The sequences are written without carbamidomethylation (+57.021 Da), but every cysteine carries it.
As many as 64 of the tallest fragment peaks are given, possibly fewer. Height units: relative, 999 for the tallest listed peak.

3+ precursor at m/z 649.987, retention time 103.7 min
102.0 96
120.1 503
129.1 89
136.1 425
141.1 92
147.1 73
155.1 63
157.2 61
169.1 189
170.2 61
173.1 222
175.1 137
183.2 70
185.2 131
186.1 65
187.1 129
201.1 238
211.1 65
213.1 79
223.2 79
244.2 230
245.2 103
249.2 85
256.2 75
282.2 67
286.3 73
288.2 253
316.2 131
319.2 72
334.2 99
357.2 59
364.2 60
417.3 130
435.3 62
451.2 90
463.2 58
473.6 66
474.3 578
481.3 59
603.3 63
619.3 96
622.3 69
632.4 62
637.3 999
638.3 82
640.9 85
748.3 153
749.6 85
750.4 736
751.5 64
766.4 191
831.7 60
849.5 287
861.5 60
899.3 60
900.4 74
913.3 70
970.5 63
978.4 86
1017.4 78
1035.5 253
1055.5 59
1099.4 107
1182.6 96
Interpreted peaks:
* 175.1 = y1 +R
* 288.2 = y2 +L
* 417.3 = y3 +E
* 474.3 = y4 +G
* 637.3 = y5 +Y
* 319.2 = y5^2
* 750.4 = y6 +L
* 849.5 = y7 +V
* 978.4 = y8 +E
* 1035.5 = y9 +G
* 1182.6 = y10 +F
* 749.6 = y13^2 +PAF
* 201.1 = b2 +AE
* 364.2 = b3 +Y
* 451.2 = b4 +S
* 619.3 = b6 +PA
* 766.4 = b7 +F
* 913.3 = b8 +F
* 970.5 = b9 +G
* 1099.4 = b10 +E
* 157.2 = y1-18
* 183.2 = b2-18
* 748.3 = b7-18
* 173.1 = a2
* 120.1 = F immonium
* 136.1 = Y immonium
* 638.3 = y5 iso1
* 751.5 = y6 iso1
First choice: AEYSPAFFGEVLYGELR, probability 99%
Mods: none | Formula: C92H130N20O27 | Calculated monoisotopic mass: 1946.9414 Da | Matched intensity: 67% | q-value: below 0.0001 | Observed mass: 1946.939 Da | Stretches of unproven order: A1-E2, P5-A6

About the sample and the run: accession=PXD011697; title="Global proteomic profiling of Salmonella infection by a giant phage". Sample details: organism: Salmonella enterica serovar Typhimurium; material: cells; medium: M9CA medium with glucose. Proteins were subjected to digestion with trypsin. Data acquired on Orbitrap Fusion Lumos. Fragment masses are of low resolution, good to about 0.5 m/z.